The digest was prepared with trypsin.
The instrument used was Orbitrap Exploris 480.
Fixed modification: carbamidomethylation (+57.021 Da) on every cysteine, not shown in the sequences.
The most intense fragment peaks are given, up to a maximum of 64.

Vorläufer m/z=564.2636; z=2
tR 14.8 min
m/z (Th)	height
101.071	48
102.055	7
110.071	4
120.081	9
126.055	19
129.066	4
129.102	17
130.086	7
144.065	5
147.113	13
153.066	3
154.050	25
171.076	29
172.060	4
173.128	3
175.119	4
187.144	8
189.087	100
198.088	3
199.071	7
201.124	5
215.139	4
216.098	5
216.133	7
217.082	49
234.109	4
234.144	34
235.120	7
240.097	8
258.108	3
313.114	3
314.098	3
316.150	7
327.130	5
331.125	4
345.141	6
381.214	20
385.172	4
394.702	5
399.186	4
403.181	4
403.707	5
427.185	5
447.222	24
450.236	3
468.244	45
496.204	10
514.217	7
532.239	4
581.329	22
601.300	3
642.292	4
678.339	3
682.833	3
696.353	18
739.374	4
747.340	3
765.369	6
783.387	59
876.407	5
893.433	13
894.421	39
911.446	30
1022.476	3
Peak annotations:
147.113 y1 +K
234.144 y2 +S
381.214 y3 +F
468.244 y4 +S
581.329 y5 +L
696.353 y6 +D
783.387 y7 +S
911.446 y8 +Q
217.082 b2 +SE
345.141 b3 +Q
129.102 y1-18
130.086 y1-17
216.133 y2-18
450.236 y4-18
678.339 y6-18
893.433 y8-18
894.421 y8-17
447.222 y8-18(2+)
1022.476 y9-18
199.071 b2-18
327.130 b3-18
189.087 a2
173.128 internal LS-28
198.088 internal QS-18
201.124 internal LS
216.098 internal QS
240.097 internal EQ-18
258.108 internal EQ
313.114 internal QSD-18
316.150 internal SDL
331.125 internal QSD
403.181 internal SDLS
101.071 immonium Q
102.055 immonium E
120.081 immonium F
Plausible peptides:
1) SEQSDLSFSK (99%)
Mods: none
Monoisotopic mass: 1126.5142 Da
Mass error: -1.4 ppm
Intensity explained: 76%
Cleavages seen: 8 of 9
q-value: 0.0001
Precursor neutral mass: 1126.513 Da